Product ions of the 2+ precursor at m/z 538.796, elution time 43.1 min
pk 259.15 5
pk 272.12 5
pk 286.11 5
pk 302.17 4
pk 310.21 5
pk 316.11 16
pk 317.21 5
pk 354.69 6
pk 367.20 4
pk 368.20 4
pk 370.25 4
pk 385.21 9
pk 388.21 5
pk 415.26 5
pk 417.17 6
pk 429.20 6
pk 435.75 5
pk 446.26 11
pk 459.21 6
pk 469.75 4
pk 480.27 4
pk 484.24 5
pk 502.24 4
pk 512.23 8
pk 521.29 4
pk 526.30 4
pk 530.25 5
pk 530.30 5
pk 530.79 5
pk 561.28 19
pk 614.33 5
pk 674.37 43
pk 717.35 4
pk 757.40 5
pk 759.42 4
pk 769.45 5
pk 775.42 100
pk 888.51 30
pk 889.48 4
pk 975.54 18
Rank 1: TSLTLDEAVK
Probability correct: 99%
Modified residues: none
Monoisotopic mass: 1075.5761 Da
Explained intensity: 69%
Backbone bonds with an ion: 6 of 9
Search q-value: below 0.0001
Observed mass: 1075.577 Da
Residues the ladder does not order: E7-K10
Fragment ions:
ion	m/z
y7	775.42
y6	674.37
y8	888.51
y5	561.28
y9	975.54
int(DEA)	316.11
y4	446.26
b4-18	385.21
int(LDEA)	429.20
int(SLTL)	415.26
y7-18	757.40
y8-18^2	435.75
y7^2	388.21
b3	302.17

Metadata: This one is from Flavobacterium johnsoniae. Digestion: trypsin. Mass spectrometer: timsTOF Pro.